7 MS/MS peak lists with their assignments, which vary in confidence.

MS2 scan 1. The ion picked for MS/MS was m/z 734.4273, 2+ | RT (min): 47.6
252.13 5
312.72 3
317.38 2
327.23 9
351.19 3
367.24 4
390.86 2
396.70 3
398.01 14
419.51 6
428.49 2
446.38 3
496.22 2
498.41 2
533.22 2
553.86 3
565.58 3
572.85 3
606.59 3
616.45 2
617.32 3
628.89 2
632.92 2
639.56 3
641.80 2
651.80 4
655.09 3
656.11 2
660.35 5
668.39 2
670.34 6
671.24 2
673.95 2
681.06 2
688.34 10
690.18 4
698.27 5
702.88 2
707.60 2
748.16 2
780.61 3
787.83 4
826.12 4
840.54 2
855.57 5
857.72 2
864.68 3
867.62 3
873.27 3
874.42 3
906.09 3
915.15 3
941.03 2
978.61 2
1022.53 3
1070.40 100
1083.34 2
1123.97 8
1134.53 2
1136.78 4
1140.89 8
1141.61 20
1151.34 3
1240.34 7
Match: unassigned

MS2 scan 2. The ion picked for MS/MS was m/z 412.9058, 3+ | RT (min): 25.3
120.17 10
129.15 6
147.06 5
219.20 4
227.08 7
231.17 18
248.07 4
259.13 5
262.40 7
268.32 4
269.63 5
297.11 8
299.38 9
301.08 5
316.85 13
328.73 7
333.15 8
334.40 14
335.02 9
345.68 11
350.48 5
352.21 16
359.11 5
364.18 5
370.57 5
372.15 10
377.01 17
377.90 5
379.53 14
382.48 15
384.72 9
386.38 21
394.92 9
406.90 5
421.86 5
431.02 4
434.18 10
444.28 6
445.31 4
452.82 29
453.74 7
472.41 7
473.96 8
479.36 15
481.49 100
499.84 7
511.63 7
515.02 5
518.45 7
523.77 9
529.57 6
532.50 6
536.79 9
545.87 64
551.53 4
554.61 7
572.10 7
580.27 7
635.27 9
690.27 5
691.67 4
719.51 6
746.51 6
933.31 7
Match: no reliable match

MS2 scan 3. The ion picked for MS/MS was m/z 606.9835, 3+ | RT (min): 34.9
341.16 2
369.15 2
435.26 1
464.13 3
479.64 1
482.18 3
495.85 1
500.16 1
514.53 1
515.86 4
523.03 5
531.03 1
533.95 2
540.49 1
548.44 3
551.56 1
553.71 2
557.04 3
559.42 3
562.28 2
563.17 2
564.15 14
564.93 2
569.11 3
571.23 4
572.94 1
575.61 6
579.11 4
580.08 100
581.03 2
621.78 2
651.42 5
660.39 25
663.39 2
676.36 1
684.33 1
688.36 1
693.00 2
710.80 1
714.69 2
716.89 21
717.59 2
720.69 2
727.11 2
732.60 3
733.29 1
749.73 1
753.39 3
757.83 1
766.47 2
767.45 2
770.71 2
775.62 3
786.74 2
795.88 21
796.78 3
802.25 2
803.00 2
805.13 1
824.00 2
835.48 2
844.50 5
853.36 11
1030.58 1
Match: IDGTIDSSPC(cam)LK(cam)VTQK
Posterior probability: 60%
Other candidates: IDGTIDSSPC(cam)LKVTQK(cam) (5%)
Same sequence; the site is what is uncertain.
Labelled peaks for the first candidate:
  580.08 b(11)++
  660.39 y(5)+ or y(11)++
  716.89 y(12)++
  795.88 y(14)++
  853.36 y(15)++
  515.86 y(8)++
  559.42 y(9)++
  482.18 b(5)-H2O+
  767.45 y(13)++
  369.15 b(4)-H2O+

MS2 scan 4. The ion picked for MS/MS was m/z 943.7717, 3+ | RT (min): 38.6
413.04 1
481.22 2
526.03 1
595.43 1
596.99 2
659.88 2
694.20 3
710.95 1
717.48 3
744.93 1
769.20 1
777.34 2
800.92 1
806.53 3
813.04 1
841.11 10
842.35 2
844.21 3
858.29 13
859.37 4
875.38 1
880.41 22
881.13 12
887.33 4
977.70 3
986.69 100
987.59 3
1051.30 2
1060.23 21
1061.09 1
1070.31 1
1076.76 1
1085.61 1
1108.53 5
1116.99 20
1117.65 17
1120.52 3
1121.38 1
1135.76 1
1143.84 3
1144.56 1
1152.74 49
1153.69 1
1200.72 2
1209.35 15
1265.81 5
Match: VAELLANM(ox)PDPTQDEVRGDEE(me)EGER
Posterior probability: 10%
Other candidates: VAELLANM(ox)PDPTQDEVRGDE(me)EEGER (10%); VAELLANM(ox)PDPTQDEVRGDEEE(me)GER (10%); VAELLANM(ox)PDPTQDEVRGDEEEGE(me)R (10%)
Same sequence; the site is what is uncertain.
Labelled peaks for the first candidate:
  986.69 y(17)++
  1152.74 y(20)++
  880.41 y(15)++
  1060.23 y(18)++
  1116.99 y(19)++
  1209.35 y(21)++
  858.29 b(8)+
  1265.81 y(22)++
  887.33 y(23)+++
  844.21 y(22)+++
  717.48 y(12)++
  806.53 y(21)+++

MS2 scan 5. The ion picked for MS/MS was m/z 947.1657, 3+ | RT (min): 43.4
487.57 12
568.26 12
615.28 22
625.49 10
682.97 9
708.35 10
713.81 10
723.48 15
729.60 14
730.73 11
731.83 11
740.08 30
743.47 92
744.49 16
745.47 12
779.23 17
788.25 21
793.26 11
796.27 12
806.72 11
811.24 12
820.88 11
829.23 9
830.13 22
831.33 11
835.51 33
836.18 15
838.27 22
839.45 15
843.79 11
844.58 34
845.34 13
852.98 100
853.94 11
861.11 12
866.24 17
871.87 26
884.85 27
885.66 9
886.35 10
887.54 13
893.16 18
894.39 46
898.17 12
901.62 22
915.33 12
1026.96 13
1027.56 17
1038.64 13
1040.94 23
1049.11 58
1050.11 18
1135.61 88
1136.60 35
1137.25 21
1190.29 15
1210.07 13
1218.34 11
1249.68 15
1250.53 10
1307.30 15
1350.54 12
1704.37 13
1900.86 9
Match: LIPHNPNAGLSDLM(ox)TNPVPVPE(me)VQEK
Posterior probability: 25%
Other candidates: LIPHNPNAGLSDLM(ox)TNPVPVPEVQE(me)K (10%)
Same sequence; the site is what is uncertain.
Labelled peaks for the first candidate:
  852.98 b(16)++
  743.47 y(6)+
  1135.61 y(10)+
  1049.11 b(20)++
  1136.60 y(10)+ 13C
  871.87 y(24)+++
  901.62 b(17)++
  615.28 b(12)++
  1027.56 b(10)+ or y(19)++
  744.49 y(6)+ 13C
  1190.29 y(22)++
  1249.68 y(11)+
  1307.30 y(24)++
  1038.64 y(9)+
  1350.54 y(12)+
  796.27 b(15)++
  898.17 y(16)-H2O++
  625.49 y(11)++
  1250.53 y(11)+ 13C
  1900.86 b(18)+

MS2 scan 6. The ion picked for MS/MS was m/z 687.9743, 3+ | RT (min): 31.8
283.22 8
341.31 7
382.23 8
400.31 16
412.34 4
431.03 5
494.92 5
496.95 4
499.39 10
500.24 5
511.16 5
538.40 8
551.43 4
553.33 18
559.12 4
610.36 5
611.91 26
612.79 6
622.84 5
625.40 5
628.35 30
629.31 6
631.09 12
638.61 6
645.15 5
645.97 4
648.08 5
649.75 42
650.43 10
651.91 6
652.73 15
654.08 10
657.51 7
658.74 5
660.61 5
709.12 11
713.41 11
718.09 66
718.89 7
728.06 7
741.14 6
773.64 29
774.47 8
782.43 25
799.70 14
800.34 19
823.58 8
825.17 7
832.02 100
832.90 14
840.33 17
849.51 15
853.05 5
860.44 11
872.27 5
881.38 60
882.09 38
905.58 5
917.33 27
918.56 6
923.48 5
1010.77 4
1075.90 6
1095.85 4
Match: DGKVVEPDM(ox)SAGFC(cam)PDH(cam)K
Posterior probability: 65%
Other candidates: DGKVVEPDM(ox)SAGFC(cam)PD(cam)HK (5%)
Same sequence; the site is what is uncertain.
Labelled peaks for the first candidate:
  832.02 y(14)++
  718.09 y(12)++
  881.38 y(15)++
  649.75 y(17)+++
  628.35 b(6)+
  917.33 y(7)+
  611.91 y(10)++
  782.43 y(13)++
  553.33 y(4)+
  840.33 b(8)+
  400.31 b(4)+
  860.44 y(6)+
  713.41 y(5)+
  499.39 b(5)+
  382.23 b(4)-H2O+
  538.40 y(9)++
  283.22 b(3)-H2O+
  341.31 y(2)+
  629.31 b(6)+ 13C
  610.36 b(6)-H2O+

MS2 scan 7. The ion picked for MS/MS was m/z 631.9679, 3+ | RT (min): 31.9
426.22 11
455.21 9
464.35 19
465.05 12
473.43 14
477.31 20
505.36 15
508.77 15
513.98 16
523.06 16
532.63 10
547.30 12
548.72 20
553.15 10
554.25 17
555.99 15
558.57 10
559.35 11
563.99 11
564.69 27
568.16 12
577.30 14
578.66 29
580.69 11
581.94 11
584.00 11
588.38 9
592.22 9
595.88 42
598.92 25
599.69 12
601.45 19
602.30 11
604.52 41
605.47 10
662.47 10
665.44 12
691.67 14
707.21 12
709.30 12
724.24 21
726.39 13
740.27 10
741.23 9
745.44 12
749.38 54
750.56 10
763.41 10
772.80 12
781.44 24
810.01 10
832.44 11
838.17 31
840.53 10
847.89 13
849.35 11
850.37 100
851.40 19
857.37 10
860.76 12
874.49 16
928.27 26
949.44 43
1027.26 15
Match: QNKAEGLGM(ox)VTEE(me)GSGEK
Posterior probability: 50%
Other candidates: QNKAEGLGM(ox)VTE(me)EGSGEK (35%)
Same sequence; the site is what is uncertain.
Labelled peaks for the first candidate:
  850.37 y(8)+
  749.38 y(7)+
  949.44 y(9)+
  781.44 b(15)++ or b(8)-NH3+
  548.72 y(10)++
  477.31 y(5)+
  851.40 y(8)+ 13C
  874.49 b(17)++ or y(17)-H2O++
  523.06 b(10)++
  577.30 y(11)++
  473.43 b(9)++
  709.30 b(13)++
  750.56 y(7)+ 13C
  662.47 y(13)++
  810.01 b(16)++

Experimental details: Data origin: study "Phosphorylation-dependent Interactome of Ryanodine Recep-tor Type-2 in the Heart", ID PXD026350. Sample origin: Mus musculus. Sample conditions: material: heart ventricle lysate. Protease: trypsin. How were the spectra acquired? On LTQ Orbitrap Discovery, using CID. The fragment scans are low resolution (about ±0.5 m/z).